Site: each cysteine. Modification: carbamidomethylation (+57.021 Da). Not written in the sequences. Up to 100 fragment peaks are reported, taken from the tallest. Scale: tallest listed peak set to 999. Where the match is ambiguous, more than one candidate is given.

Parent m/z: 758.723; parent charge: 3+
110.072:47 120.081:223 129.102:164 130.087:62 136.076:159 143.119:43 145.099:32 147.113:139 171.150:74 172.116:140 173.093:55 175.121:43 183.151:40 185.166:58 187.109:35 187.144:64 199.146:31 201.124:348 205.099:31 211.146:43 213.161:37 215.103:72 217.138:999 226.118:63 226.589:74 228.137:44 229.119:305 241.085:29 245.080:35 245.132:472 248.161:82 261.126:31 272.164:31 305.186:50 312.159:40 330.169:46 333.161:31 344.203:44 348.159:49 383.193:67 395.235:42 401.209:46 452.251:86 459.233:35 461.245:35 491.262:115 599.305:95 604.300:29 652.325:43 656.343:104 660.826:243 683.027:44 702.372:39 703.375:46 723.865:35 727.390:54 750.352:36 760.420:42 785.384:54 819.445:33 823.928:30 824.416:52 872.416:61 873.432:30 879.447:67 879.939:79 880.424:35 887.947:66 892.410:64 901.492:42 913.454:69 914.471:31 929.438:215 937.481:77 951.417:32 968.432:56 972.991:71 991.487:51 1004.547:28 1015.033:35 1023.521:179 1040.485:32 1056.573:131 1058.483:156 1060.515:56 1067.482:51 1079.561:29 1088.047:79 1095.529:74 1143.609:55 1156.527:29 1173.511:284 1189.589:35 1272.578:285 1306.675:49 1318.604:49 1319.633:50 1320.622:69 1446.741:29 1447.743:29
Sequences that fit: {"VETAVQSLKEEFGEHVWGTK": "99%"}
Mods: none | Chemical formula: C102H156N26O33 | Theoretical neutral mass: 2273.1328 Da | Bonds covered: 15 of 19 | Observed mass: 2273.147 Da | Order not shown by the fragments: S7-L8, G13-E14, H15-V16
Peak assignments: imm H (110.072), imm F (120.081), y1-H2O (129.102), y1-NH3 (130.087), y1 (147.113), a2 (201.124), b2 (229.119), y2 (248.161), y3 (305.186), b3-H2O (312.159), b3 (330.169), b4-H2O (383.193), b4 (401.209), y4 (491.262), b11-NH3++ (599.305), y12++ (723.865), y6 (727.390), y14++ (823.928), y15++ (887.947), y8 (913.454), y16++ (937.481), y17++ (972.991), y18++ (1023.521), y9 (1060.515), y19++ (1088.047), y11 (1318.604)
Probably mixed in: MIVDEGSEGFGFTK (2+), giving b2 (245.132), b3 (344.203), y4 (452.251), y6 (656.343), y7 (785.384), y8 (872.416), y9 (929.438), y10 (1058.483), y11 (1173.511), y12 (1272.578)

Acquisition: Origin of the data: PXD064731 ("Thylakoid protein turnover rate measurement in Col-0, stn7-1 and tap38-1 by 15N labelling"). The biological source of the sample is Arabidopsis thaliana. Conditions of this sample: strain: Col-0; genotype: wild type; treatment: 15N metabolic labelling. Enzymatic digestion was performed using trypsin. These are HCD spectra acquired on Orbitrap Exploris 240.